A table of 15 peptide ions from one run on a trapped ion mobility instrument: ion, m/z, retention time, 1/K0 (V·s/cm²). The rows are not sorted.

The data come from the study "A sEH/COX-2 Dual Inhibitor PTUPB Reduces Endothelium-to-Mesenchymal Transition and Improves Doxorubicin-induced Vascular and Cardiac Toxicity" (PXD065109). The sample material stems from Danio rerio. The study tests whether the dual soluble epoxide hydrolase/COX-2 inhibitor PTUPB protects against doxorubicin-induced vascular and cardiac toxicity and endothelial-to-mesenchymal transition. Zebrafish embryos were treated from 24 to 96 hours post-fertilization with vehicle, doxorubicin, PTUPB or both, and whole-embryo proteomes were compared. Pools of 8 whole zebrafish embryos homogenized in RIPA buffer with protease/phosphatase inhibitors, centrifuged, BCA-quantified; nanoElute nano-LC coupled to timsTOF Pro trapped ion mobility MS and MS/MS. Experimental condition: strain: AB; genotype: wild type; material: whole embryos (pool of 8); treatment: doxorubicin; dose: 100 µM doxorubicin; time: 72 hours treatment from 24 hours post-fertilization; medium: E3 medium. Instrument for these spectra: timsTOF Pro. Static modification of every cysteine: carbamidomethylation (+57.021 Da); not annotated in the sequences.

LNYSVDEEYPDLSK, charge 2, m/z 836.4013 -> 1/K0 1.049, RT 59.6 min
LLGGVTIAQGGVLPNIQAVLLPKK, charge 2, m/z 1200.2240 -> 1/K0 1.379, RT 69.3 min
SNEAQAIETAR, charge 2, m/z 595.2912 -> 1/K0 0.860, RT 23.7 min
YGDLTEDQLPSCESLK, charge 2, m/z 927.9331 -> 1/K0 1.080, RT 59.3 min
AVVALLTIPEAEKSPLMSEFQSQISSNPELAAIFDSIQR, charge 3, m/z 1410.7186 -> 1/K0 1.164, RT 69.2 min
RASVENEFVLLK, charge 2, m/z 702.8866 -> 1/K0 0.997, RT 68.5 min
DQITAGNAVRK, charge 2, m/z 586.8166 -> 1/K0 0.891, RT 20.9 min
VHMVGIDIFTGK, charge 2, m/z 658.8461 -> 1/K0 0.921, RT 69.5 min
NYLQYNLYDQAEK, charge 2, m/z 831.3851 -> 1/K0 1.015, RT 66.6 min
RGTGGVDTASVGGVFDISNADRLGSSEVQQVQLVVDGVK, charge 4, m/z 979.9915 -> 1/K0 1.178, RT 68.8 min
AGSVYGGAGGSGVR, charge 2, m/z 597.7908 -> 1/K0 0.855, RT 22.6 min
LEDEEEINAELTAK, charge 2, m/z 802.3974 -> 1/K0 1.007, RT 58.4 min
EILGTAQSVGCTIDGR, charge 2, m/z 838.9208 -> 1/K0 1.030, RT 61.1 min
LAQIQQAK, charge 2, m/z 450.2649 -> 1/K0 0.773, RT 21.4 min
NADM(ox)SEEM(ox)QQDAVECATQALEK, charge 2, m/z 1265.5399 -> 1/K0 1.235, RT 56.2 min